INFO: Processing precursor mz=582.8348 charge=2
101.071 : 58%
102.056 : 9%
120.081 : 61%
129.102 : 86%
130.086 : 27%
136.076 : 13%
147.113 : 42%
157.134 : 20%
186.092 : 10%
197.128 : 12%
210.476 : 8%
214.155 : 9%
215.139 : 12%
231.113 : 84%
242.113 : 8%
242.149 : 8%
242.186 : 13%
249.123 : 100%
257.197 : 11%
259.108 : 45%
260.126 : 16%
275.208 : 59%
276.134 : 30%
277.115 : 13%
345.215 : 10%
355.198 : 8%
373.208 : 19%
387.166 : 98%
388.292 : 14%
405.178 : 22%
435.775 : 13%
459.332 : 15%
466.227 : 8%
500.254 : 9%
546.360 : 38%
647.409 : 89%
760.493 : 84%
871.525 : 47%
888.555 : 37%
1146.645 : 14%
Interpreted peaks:
immonium Q	101.07
a1	102.06
immonium F	120.08
y1-H2O	129.10
y1-NH3	130.09
y1	147.11
internal LT-H2O	197.13
internal QL-CO	214.16
internal LT	215.14
internal TSA-H2O	242.11
internal QL	242.15
internal IK	242.19
a2	249.12
y2-H2O	257.20
b2-H2O	259.11
internal TSA	260.13
y2	275.21
internal FQ	276.13
b2	277.12
internal LTSA	373.21
b3-H2O	387.17
y3	388.29
b3	405.18
y8-H2O++	435.78
y4	459.33
b4-H2O	500.25
y5	546.36
y6	647.41
y7	760.49
y8-NH3	871.53
y8	888.56
Candidates, best first: {"EFQLTSAIKK": "confident"}
Chemical formula: C53H89N13O16
Calculated mass: 1163.6550 Da
Mass error: +0.0 ppm
Bond coverage: 8 of 9
Species: Bacillus subtilis
Observed mass: 1163.655 Da

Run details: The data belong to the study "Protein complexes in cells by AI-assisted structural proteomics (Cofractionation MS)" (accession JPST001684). Sample source (organism): Bacillus subtilis subsp. subtilis str. 168. Experimental condition: strain: 168. Proteins were digested with trypsin. Acquisition instrument: Q Exactive.